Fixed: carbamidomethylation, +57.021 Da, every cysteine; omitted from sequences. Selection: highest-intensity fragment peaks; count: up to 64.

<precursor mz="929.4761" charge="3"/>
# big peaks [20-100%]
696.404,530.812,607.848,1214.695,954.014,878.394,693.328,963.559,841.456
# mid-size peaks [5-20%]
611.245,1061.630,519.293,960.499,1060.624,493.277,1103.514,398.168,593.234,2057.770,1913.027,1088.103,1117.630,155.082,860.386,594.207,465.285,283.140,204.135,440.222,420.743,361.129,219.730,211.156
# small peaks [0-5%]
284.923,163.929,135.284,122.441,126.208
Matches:
* (ac)-DNGVGQPGLPGAPGQGGAPGPPGLPGPAGLGK - 90%
Formula: C122H192N36O39
Precursor error: -3.0 ppm
Bonds covered: 8 of 31
Protein's organism: Homo sapiens
Order not fixed by the main ion series: D1-L9, P10-A12, P13-A18, P22-L24, P25-L30, G31-K32
Peak assignments: 204.14 = y2; 696.40 = y8; 963.56 = y11; 1060.62 = y12; 530.81 = y12²⁺; 1117.63 = y13; 1214.70 = y14; 607.85 = y14²⁺; 841.46 = y20²⁺; 954.01 = y23²⁺; 155.08 = internal PG; 283.14 = internal GQP; 493.28 = internal PGLPGA; 519.29 = internal PGPPGL; 1061.63 = y12+i

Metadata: Organism of origin: Homo sapiens. Dissociation method: HCD.